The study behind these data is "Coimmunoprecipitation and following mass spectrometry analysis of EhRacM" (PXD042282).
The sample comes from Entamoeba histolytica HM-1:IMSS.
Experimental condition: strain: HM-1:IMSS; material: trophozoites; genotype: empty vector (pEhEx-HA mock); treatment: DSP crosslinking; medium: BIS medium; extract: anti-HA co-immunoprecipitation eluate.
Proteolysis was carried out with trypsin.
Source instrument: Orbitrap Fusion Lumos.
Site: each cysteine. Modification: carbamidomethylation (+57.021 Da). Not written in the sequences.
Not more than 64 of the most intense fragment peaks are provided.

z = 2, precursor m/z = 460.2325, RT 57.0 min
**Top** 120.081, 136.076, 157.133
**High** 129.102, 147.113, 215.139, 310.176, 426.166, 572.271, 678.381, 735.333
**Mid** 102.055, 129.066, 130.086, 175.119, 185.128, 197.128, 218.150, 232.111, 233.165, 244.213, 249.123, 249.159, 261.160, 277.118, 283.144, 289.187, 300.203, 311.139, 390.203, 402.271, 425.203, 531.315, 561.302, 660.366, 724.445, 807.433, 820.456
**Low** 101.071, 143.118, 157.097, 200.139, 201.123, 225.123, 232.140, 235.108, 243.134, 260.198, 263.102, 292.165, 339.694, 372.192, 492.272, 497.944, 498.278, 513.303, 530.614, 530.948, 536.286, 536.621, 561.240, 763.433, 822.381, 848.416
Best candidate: ALYFDYK
How sure: high
Formula: C46H62N8O12 | Monoisotopic mass: 918.4487 Da | Cleavages seen: 6 of 6 | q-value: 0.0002 | From protein: GH15-like domain-containing protein (EHI_044370, C4M784) | Protein positions: 167-173 | Organism: Entamoeba histolytica | Stretches of unproven order: none
Ions assigned:
  147.113 y1 +K
  310.176 y2 +Y
  425.203 y3 +D
  572.271 y4 +F
  735.333 y5 +Y
  848.416 y6 +L
  185.128 b2 +AL
  129.102 y1-H2O
  130.086 y1-NH3
  292.165 y2-H2O
  157.133 a2
  235.108 int. FD-CO
  263.102 int. FD
  283.144 int. YF-CO
  311.139 int. YF
  426.166 int. YFD
  120.081 imm. F
  136.076 imm. Y
Probably co-isolated: EIFELAAK [z=2] - y2 218.150, b2 243.134, y3 289.187, b3 390.203, y4 402.271, y5 531.315, y6 678.381